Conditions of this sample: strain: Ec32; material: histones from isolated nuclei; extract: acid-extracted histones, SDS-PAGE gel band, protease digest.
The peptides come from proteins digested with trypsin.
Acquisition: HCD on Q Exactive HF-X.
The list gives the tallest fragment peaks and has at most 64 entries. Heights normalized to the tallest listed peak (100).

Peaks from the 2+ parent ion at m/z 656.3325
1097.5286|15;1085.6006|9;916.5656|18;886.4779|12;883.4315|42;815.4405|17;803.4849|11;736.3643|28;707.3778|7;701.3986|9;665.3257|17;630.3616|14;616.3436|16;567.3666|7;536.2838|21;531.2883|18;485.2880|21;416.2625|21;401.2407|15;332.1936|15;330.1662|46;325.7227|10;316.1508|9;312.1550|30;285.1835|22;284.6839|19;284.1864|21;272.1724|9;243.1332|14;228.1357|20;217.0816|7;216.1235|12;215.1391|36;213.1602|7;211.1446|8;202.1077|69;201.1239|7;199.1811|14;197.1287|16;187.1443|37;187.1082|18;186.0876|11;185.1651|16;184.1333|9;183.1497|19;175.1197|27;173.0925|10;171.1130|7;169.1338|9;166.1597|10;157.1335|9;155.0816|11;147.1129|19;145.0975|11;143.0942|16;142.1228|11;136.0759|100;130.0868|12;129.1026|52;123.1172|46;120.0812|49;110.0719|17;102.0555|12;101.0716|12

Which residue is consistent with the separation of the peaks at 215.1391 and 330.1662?
Spacing 115.0271 -> aspartate (D), residue mass 115.0269.

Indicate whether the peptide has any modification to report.
No modification to report.

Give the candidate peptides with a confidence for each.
{"LTDVFAEGFNAK": "very strong, 99%"}

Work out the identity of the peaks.
y1 = 147.11, y3 = 332.19, y5 = 536.28, y6 = 665.33, y7 = 736.36, y8 = 883.43, y10 = 1097.53, b2 = 215.14, b3 = 330.17, y1-H2O = 129.10, y1-NH3 = 130.09, y2-NH3 = 201.12, b2-H2O = 197.13, b3-H2O = 312.16, a2 = 187.14, int. TDV = 316.15, immonium E = 102.06, immonium F = 120.08

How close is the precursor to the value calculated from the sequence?
The calculated value is m/z 656.3326, and the resulting error is -0.2 ppm.

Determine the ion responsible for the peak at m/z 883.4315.
m/z 883.4315 corresponds to y8, i.e. the last 8 residues (FAEGFNAK), charge 1+.

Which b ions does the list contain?
b2 and b3.